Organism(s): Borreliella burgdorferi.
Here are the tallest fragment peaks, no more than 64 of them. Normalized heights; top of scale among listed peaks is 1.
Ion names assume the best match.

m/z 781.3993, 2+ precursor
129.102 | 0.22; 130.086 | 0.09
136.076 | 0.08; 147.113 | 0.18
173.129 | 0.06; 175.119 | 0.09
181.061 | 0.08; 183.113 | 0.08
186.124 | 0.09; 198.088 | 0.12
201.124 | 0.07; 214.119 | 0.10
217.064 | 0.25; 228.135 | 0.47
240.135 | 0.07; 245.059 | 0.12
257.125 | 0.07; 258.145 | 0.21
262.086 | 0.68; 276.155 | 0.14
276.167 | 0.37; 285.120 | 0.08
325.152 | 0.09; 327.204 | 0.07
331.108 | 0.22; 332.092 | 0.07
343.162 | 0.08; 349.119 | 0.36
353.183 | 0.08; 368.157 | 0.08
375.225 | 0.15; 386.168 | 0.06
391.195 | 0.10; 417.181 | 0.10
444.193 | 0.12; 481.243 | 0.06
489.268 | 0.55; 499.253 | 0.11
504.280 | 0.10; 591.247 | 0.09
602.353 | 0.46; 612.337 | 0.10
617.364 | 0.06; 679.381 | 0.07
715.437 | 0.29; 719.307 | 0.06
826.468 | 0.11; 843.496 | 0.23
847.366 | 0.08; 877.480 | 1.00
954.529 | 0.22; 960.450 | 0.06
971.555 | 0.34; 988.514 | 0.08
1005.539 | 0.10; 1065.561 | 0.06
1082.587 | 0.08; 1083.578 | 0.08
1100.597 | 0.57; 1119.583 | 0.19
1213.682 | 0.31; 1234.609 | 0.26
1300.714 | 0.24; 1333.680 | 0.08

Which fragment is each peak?
147.113 = y1+ +K, 276.155 = y2+ +E, 375.225 = y3+ +V, 489.268 = y4+ +N, 602.353 = y5+ +I, 715.437 = y6+ +I, 843.496 = y7+ +Q, 971.555 = y8+ +Q, 1100.597 = y9+ +E, 1213.682 = y10+ +L, 1300.714 = y11+ +S, 262.086 = b2+ +M[Oxidation]N, 349.119 = b3+ +S, 591.247 = b5+ +LE, 719.307 = b6+ +Q, 847.366 = b7+ +Q, 960.450 = b8+ +I, 129.102 = y1-H2O+, 130.086 = y1-NH3+, 258.145 = y2-H2O+, 826.468 = y7-NH3+, 954.529 = y8-NH3+, 1082.587 = y9-H2O+, 1083.578 = y9-NH3+, 198.088 = b2-CH4SO+, 245.059 = b2-NH3+, 285.120 = b3-CH4SO+, 331.108 = b3-H2O+, 332.092 = b3-NH3+, 444.193 = b4-H2O+, 173.129 = int SL-CO, 183.113 = int SL-H2O, 186.124 = int NV-CO, 201.124 = int SL, 214.119 = int NV, 228.135 = int IN, 257.125 = int QQ, 325.152 = int NVE-H2O, 327.204 = int INV, 343.162 = int NVE, 368.157 = int EQQ-H2O, 386.168 = int EQQ, 499.253 = int LEQQ

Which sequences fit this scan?
M[Oxidation]NSLEQQIINVEK - 0.99

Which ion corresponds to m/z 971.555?
The signal at m/z 971.555 is annotated y8+: the last 8 residues (QQIINVEK), charge 1+.

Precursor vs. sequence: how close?
The theoretical m/z is 781.3982, which gives an error of +1.5 ppm.

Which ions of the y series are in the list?
y1, y2, y3, y4, y5, y6, y7, y8, y9, y10 and y11.